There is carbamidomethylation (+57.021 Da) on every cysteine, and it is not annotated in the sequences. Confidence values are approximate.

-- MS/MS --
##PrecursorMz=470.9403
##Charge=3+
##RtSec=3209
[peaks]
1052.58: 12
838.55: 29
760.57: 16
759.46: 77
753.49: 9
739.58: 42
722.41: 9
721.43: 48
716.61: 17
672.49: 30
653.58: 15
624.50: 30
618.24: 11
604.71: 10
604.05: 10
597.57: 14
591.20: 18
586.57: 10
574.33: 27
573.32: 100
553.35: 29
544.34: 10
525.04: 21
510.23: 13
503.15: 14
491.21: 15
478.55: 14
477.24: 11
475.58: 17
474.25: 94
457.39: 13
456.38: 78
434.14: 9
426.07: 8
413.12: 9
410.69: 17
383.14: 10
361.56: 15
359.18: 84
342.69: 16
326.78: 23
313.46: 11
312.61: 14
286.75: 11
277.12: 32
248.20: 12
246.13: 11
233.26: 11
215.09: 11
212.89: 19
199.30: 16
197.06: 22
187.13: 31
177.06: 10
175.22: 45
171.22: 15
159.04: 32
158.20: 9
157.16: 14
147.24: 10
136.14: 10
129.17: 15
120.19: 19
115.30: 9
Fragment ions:
ion	m/z
y5	573.32
y4	474.25
y3	359.18
b4	456.38
y7	759.46
y1	175.22
b7	739.58
b5++	277.12
y6	672.49
b5	553.35
b8	838.55
y5 iso1	574.33
b6++	326.78
b2-NH3	197.06
y7 iso1	760.57
y9++	478.55
y1-H2O	157.16
b4 iso1	457.39
b10	1052.58
y2	246.13
Top candidate: GRLEPVSVVDLAR
How sure: very high, 99%
Modifications: none; Source protein: Arabinose ABC transporter permease (BK022_07700, A0A1S1P7K4); Residues: 240-252; Order not shown by the fragments: G1-E4

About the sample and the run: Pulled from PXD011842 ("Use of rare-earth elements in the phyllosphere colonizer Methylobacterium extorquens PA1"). The material is from Methylorubrum extorquens PA1. Recorded for this sample: strain: PA1; material: bacterial cells. Digestion: trypsin. The measurements used Orbitrap Fusion as the mass spectrometer and HCD for fragmentation. MS2 resolution: low (0.5 m/z tolerance).